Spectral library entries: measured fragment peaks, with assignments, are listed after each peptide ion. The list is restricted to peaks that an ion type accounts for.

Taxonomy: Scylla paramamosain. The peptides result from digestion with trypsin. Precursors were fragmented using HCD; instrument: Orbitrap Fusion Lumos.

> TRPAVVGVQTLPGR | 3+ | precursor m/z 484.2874
101.07 | 11 <imm. Q>
158.09 | 12 <y1-NH3>
175.12 | 67 <y1>
232.14 | 9 <y2>
241.13 | 16 <b2-NH3>
258.16 | 11 <b2>
312.17 | 41 <y3-NH3>
327.19 | 9 <y6-H2O²⁺>
329.19 | 70 <y3>
426.24 | 12 <b4>
442.28 | 21 <y4>
497.32 | 29 <a5>
525.31 | 62 <b5>
543.32 | 56 <y5>
596.39 | 17 <a6>
624.38 | 13 <b6>
653.37 | 18 <y6-H2O>
653.41 | 20 <a7>
654.35 | 20 <y6-NH3>
671.38 | 40 <y6>
681.40 | 100 <b7>
752.48 | 41 <a8>
780.47 | 17 <b8>
Certainty: near certain

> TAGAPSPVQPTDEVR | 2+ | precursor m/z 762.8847
145.10 | 24 <a2>
169.13 | 25 <internal-PV-CO>
173.09 | 41 <b2>
175.12 | 32 <y1>
185.09 | 17 <internal-PS>
197.13 | 18 <internal-PV>
200.10 | 26 <internal-AGA>
230.11 | 82 <b3>
274.19 | 27 <y2>
325.19 | 25 <internal-PVQ>
403.23 | 30 <y3>
716.36 | 100 <y6>
827.39 | 24 <y7-NH3>
844.42 | 23 <y7>
943.48 | 18 <y8>
1040.54 | 61 <y9>
1127.57 | 24 <y10>
1224.62 | 89 <y11>
Certainty: near certain

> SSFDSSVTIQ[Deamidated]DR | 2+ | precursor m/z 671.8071
120.08 | 100 <imm. F>
147.08 | 17 <a2>
157.06 | 5 <b2-H2O>
158.09 | 6 <y1-NH3>
175.07 | 14 <b2>
175.12 | 49 <y1>
187.14 | 7 <internal-TI-CO>
207.11 | 16 <internal-SF-CO>
215.14 | 5 <internal-TI>
217.10 | 5 <internal-SF-H2O>
235.11 | 12 <internal-SF>
263.10 | 15 <internal-FD>
273.12 | 6 <y2-NH3>
290.15 | 14 <y2>
304.13 | 8 <b3-H2O>
350.13 | 7 <internal-SFD>
633.32 | 12 <y5>
732.39 | 7 <y6>
819.43 | 10 <y7>
906.46 | 20 <y8>
1021.49 | 15 <y9>
Certainty: very likely